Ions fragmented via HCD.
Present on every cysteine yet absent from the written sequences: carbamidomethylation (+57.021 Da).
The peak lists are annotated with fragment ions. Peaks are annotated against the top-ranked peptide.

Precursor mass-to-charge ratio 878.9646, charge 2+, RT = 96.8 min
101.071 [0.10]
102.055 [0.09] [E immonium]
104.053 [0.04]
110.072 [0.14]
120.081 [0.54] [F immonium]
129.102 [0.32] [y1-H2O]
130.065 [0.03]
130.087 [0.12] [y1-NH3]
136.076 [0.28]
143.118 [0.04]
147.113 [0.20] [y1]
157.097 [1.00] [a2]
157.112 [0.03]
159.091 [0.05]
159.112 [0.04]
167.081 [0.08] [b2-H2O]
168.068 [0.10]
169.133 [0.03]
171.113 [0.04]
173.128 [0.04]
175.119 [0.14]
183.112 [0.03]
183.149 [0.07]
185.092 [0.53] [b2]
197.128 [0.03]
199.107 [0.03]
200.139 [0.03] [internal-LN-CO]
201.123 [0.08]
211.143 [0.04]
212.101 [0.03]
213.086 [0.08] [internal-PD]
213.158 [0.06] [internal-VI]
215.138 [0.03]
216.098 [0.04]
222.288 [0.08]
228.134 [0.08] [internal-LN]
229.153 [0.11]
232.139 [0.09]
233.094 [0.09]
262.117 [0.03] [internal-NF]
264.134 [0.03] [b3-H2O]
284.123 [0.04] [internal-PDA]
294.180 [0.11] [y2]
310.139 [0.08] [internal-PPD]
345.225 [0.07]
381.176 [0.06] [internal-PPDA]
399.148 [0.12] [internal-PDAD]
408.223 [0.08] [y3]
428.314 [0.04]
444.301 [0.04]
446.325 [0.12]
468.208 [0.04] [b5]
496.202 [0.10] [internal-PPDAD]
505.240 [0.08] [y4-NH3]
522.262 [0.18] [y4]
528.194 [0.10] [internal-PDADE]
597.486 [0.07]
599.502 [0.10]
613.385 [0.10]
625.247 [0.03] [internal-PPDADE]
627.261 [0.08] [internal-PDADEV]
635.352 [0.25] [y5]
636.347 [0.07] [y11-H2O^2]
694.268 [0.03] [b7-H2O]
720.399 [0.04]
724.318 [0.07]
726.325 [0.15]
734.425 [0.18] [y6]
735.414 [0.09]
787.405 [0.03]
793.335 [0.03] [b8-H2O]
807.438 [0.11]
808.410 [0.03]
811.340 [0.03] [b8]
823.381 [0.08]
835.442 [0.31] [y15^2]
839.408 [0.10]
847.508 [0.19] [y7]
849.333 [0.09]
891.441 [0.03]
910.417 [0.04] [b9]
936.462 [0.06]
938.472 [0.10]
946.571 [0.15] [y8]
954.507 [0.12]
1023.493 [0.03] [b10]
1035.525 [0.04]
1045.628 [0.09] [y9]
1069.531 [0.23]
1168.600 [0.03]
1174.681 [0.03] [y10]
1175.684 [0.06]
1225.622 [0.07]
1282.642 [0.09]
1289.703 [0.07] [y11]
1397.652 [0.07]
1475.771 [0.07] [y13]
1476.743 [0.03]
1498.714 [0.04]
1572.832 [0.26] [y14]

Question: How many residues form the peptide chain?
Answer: Peptide length = 16 residues.

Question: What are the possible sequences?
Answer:
- SPPDADEVVIVLNNFK (confidence 0.90)

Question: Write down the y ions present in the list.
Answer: y1, y2, y3, y4, y5, y6, y7, y8, y9, y10, y11, y13, y14 and y15.

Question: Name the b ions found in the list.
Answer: b2, b5, b8, b9 and b10.

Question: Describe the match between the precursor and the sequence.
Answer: Compared with the calculated m/z (878.9594), the error amounts to +5.9 ppm.